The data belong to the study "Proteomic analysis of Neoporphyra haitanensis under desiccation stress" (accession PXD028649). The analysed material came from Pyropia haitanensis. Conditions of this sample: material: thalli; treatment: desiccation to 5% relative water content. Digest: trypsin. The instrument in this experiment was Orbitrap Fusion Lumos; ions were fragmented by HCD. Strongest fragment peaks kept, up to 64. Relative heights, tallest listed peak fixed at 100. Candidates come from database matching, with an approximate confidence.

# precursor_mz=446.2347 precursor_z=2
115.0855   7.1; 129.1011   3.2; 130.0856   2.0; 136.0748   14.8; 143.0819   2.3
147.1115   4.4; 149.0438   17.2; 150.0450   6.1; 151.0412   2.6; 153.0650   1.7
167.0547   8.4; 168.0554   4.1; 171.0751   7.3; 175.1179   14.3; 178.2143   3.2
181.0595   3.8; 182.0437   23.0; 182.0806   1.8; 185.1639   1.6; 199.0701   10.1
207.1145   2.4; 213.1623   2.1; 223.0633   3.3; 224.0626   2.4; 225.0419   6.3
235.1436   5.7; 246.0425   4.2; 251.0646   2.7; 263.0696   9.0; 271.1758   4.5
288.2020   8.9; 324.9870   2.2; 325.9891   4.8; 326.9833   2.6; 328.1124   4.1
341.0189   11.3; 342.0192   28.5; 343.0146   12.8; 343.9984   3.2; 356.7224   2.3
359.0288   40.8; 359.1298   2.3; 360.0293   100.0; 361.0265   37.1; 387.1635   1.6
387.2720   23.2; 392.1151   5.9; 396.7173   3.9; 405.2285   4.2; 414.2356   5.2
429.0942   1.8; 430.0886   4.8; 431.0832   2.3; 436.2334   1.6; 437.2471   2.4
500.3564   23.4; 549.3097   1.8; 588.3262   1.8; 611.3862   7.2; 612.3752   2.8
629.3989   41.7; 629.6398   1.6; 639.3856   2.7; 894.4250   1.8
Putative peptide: DM[+15.9949]EIVLR [firm, 99%]
Modified residues: oxidation on M2
Formula: C37H66N10O13S
Calculated mass: 890.4532 Da
Mass error: +1.9 ppm
Intensity explained: 27%
Precursor neutral mass: 890.455 Da
Order not shown by the fragments: D1-M2
Assigned peaks: y1 = 175.12 | b2-CH4SO = 199.07 | b2 = 263.07 | y2-NH3 = 271.18 | y2 = 288.20 | b3-CH4SO = 328.11 | y3 = 387.27 | b3 = 392.12 | precursor-CH4SO++ = 414.24 | y4 = 500.36 | y5-H2O = 611.39 | y5-NH3 = 612.38 | y5 = 629.40